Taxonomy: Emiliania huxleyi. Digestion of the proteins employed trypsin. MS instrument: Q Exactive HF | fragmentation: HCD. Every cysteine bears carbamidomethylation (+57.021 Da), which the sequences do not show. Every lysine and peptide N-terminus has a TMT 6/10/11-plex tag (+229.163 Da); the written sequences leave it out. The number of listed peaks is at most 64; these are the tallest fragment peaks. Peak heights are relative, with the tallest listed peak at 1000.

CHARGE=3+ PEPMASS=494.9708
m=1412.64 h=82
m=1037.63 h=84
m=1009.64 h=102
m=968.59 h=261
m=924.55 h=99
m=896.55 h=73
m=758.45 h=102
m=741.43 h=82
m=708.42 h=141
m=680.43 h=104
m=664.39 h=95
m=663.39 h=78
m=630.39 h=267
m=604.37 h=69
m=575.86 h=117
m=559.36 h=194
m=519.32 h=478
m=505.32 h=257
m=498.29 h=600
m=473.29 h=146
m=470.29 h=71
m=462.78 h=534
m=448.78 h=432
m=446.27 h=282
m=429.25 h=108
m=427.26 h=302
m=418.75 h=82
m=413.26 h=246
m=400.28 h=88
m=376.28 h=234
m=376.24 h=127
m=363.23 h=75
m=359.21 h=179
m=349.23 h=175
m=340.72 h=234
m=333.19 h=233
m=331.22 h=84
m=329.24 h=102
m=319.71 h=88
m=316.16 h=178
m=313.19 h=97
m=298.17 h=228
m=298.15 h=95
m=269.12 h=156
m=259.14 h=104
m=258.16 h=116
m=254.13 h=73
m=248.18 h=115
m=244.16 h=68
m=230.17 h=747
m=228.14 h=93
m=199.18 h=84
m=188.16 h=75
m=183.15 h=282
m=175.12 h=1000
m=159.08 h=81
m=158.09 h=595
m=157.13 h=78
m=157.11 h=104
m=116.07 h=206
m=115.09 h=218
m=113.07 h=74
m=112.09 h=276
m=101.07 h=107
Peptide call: ERPIQALIGTR
Chance of being right: 0.99
Modifications: only the fixed ones
Elemental formula: C62[13C]4H116N19[15N]O18
Theoretical neutral mass: 1481.8881 Da
Mass error: +1.7 ppm
Explained intensity: 66%
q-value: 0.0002
Order not shown by the fragments: P3-I4
Explained peaks:
| m/z | ion |
|---|---|
| 175.12 | y1 |
| 333.19 | y3 |
| 446.27 | y4 |
| 559.36 | y5 |
| 630.39 | y6 |
| 758.45 | y7 |
| 968.59 | y9 |
| 359.21 | b1 |
| 258.16 | b2 2+ |
| 363.23 | b4 2+ |
| 427.26 | b5 2+ |
| 924.55 | b6 |
| 462.78 | b6 2+ |
| 1037.63 | b7 |
| 519.32 | b7 2+ |
| 575.86 | b8 2+ |
| 604.37 | b9 2+ |
| 157.11 | y1-H2O |
| 158.09 | y1-NH3 |
| 259.14 | y2-NH3 |
| 316.16 | y3-NH3 |
| 429.25 | y4-NH3 |
| 741.43 | y7-NH3 |
| 498.29 | b2-NH3 |
| 298.17 | b3-NH3 2+ |
| 708.42 | b4-NH3 |
| 418.75 | b5-NH3 2+ |
| 331.22 | a1 |
| 896.55 | a6 |
| 1009.64 | a7 |
| 159.08 | GT internal |
| 313.19 | IQA internal |
| 101.07 | Imm-Q |
| 112.09 | Imm-R-NH3 |
| 230.17 | intact tag |